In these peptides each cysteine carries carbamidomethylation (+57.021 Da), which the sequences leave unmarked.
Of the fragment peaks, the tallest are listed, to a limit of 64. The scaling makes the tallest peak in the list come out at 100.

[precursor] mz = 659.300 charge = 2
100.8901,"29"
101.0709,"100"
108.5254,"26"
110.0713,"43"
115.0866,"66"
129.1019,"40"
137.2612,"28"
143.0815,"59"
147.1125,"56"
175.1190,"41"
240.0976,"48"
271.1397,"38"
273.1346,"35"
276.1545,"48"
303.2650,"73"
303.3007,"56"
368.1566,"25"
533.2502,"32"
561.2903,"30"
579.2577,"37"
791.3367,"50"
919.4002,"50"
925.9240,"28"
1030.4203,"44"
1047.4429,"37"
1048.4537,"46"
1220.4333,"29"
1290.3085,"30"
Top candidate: AAQQQEEQEEK (0.99)
Modified residues: none
Elemental formula: C52H84N16O24
Explained intensity: 58%
Cleavages seen: 7 of 10
Protein match: Immunoglobulin-binding protein 1 (IGBP1, P78318)
Position in protein: 296-306
Order not fixed by the main ion series: Q8-E9
Fragment matches: 101.07: immonium Q, 115.09: a2, 129.10: y1-H2O, 143.08: b2, 147.11: y1, 271.14: b3, 276.15: y2, 533.25: y4, 579.26: y9-H2O++, 791.34: y6, 919.40: y7, 1030.42: y8-NH3, 1047.44: y8, 1048.45: y8 iso1

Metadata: Organism of origin: Homo sapiens. Digestion of the proteins employed trypsin. Precursors were fragmented using HCD; instrument: Q Exactive HF.